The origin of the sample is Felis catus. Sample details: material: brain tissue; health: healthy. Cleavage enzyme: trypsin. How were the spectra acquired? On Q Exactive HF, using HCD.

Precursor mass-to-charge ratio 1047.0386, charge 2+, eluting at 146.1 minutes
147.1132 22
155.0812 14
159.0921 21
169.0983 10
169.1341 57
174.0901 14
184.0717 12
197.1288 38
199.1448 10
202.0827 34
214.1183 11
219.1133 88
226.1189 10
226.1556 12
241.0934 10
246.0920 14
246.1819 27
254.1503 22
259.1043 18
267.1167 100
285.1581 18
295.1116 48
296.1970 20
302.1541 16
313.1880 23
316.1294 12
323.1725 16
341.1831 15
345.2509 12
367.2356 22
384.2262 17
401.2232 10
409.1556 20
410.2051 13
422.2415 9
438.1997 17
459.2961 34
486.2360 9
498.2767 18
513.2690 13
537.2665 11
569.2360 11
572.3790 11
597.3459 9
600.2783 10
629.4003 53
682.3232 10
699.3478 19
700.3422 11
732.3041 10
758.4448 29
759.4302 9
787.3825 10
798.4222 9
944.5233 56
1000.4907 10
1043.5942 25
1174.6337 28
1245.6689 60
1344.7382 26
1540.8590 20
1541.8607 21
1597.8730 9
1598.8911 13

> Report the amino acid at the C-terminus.
That is lysine (K).

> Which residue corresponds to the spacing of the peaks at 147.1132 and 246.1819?
The residue matching the gap of 99.0687 is valine (V), residue mass 99.0684.

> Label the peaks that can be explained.
| m/z | ion |
|---|---|
| 147.1132 | y1 +K |
| 246.1819 | y2 +V |
| 345.2509 | y3 +V |
| 459.2961 | y4 +N |
| 572.3790 | y5 +L |
| 629.4003 | y6 +G |
| 758.4448 | y7 +E |
| 944.5233 | y8 +W |
| 1043.5942 | y9 +V |
| 1174.6337 | y10 +M |
| 1245.6689 | y11 +A |
| 1344.7382 | y12 +V |
| 1540.8590 | y14 +PV |
| 1597.8730 | y15 +G |
| 295.1116 | b2 +YM |
| 409.1556 | b3 +N |
| 732.3041 | b7-NH3 |
| 267.1167 | a2 |
| 155.0812 | internal GP |
| 169.1341 | internal PV-CO |
| 184.0717 | internal NS-H2O |
| 197.1288 | internal PV |
| 199.1448 | internal VV |
| 202.0827 | internal NS |
| 214.1183 | internal NV |
| 241.0934 | internal NSG-H2O |
| 246.0920 | internal MN |
| 254.1503 | internal GPV |
| 259.1043 | internal NSG |
| 285.1581 | internal GLN |
| 296.1970 | internal PVV |
| 302.1541 | internal VAM |
| 313.1880 | internal NVV |
| 316.1294 | internal WE |
| 341.1831 | internal SGPV |
| 367.2356 | internal PVVA |
| 384.2262 | internal GLNV |
| 401.2232 | internal VVAM |
| 486.2360 | internal WEGL |
| 498.2767 | internal PVVAM |
| 597.3459 | internal PVVAMV |
| 159.0921 | imm W |
| 1541.8607 | y14 isotope |

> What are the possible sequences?
YMNSGPVVAMVWEGLNVVK
Estimated confidence: 0.99